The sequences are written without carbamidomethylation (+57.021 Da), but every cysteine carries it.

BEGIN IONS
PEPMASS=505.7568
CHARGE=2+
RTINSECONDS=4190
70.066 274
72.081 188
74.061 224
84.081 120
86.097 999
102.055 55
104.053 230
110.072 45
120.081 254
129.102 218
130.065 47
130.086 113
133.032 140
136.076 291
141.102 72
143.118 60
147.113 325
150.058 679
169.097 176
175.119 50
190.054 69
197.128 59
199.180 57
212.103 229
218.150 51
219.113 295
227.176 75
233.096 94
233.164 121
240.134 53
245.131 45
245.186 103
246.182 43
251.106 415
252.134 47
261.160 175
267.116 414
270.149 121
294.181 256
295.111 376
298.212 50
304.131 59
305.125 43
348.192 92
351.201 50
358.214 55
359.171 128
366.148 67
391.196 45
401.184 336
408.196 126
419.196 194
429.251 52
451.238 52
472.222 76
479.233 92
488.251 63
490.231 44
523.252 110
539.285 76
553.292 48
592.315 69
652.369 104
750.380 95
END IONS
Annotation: immonium P = 70.066 | immonium T = 74.061 | immonium L/I = 86.097 | immonium M = 104.053 | immonium Y = 136.076 | internal AP-CO = 141.102 | y1 = 150.058 | internal AP = 169.097 | internal IL-CO = 199.180 | internal IL = 227.176 | y2-H2O = 233.096 | internal APA = 240.134 | internal MI = 245.131 | y2 = 251.106 | a2 = 267.116 | b2 = 295.111 | internal ILA = 298.212 | y3-H2O = 304.131 | internal MIL = 358.214 | y4-H2O = 401.184 | b3 = 408.196 | y4 = 419.196 | internal MILA = 429.251 | y5-H2O = 472.222 | y5 = 490.231 | b5 = 592.315
ID: YMILAPATM
Reliability: confident
Not ruled out: none close
Calculated monoisotopic mass: 1009.4977 Da
Intensity explained: 57%
Source protein: Myosin heavy chain, muscle (PSYICH_LOCUS1747, A0A9P0CBR1)
Protein's organism: Psylliodes chrysocephalus
Neutral mass: 1009.499 Da

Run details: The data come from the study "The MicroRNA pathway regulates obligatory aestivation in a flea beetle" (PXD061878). The sample was sourced from Psylliodes chrysocephalus. Recorded for this sample: material: whole body, adult females (pool of 4). The digestion used trypsin. Data were collected with HCD fragmentation on Q Exactive.